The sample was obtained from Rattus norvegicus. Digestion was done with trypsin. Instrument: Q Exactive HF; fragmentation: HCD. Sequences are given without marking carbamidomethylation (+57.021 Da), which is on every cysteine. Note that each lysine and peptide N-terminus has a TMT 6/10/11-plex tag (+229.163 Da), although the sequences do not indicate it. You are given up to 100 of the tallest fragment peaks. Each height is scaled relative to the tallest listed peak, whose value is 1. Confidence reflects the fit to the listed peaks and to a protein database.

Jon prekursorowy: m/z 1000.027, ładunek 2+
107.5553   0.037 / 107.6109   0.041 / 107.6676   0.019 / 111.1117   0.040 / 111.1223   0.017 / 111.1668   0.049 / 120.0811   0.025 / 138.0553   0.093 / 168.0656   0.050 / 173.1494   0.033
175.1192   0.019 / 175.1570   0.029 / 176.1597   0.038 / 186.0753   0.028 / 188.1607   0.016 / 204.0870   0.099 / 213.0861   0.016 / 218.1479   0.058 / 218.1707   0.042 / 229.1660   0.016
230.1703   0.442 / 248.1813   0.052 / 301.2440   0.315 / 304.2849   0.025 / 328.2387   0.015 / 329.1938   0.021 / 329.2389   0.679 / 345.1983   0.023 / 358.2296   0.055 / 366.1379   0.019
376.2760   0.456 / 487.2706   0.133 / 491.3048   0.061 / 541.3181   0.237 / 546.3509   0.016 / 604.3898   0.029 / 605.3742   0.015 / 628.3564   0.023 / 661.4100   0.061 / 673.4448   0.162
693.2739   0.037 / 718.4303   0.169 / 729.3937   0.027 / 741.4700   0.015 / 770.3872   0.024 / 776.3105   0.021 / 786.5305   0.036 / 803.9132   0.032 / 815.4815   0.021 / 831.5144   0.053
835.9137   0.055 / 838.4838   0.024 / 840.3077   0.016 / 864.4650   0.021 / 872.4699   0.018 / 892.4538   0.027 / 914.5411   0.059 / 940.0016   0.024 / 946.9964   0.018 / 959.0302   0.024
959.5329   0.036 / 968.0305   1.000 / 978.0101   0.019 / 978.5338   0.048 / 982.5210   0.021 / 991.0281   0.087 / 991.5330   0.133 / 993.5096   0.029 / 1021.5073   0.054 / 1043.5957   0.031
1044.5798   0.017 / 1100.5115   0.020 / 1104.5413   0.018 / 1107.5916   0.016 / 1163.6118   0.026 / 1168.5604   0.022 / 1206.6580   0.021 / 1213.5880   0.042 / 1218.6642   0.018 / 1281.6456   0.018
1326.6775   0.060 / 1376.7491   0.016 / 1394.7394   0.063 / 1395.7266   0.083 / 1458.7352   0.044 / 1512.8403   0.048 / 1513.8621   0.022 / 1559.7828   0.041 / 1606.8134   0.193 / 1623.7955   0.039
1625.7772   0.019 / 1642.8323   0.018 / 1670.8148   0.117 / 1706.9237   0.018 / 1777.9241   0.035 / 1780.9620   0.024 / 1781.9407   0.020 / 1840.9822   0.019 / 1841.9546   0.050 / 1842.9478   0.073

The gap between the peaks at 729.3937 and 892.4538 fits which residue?
The step is 163.0601; tyrosine (Y) has residue mass 163.0633 and matches it.

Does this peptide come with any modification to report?
Yep: oxidation on M8.

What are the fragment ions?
{"968.0305": "precursor-CH4SO^2", "329.2389": "b1", "376.2760": "y1", "230.1703": "tag ion", "301.2440": "a1", "541.3181": "b3", "1606.8134": "y13-CH4SO", "718.4303": "y5", "991.5330": "precursor-H2O^2 iso1", "1670.8148": "y13", "991.0281": "precursor-H2O^2", "1394.7394": "y11-CH4SO", "661.4100": "y4", "491.3048": "y2", "835.9137": "y13^2", "1021.5073": "b7", "831.5144": "y6", "1458.7352": "y11", "1559.7828": "b13-CH4SO", "1623.7955": "b13", "693.2739": "internal PDSTYE", "803.9132": "y13-CH4SO^2", "1043.5957": "y8-CH4SO", "993.5096": "a7", "604.3898": "y3", "892.4538": "b6", "729.3937": "b5", "628.3564": "b4", "864.4650": "a6", "1206.6580": "y9-CH4SO", "1104.5413": "b8-CH4SO", "1107.5916": "y8"}

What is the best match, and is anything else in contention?
VPDSTYEM(ox)IGGLDK [0.99]

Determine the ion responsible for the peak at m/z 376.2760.
m/z 376.2760 corresponds to y1, i.e. the last residue (K), charge 1+.

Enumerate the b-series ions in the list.
b1, b3, b4, b5, b6, b7 and b13.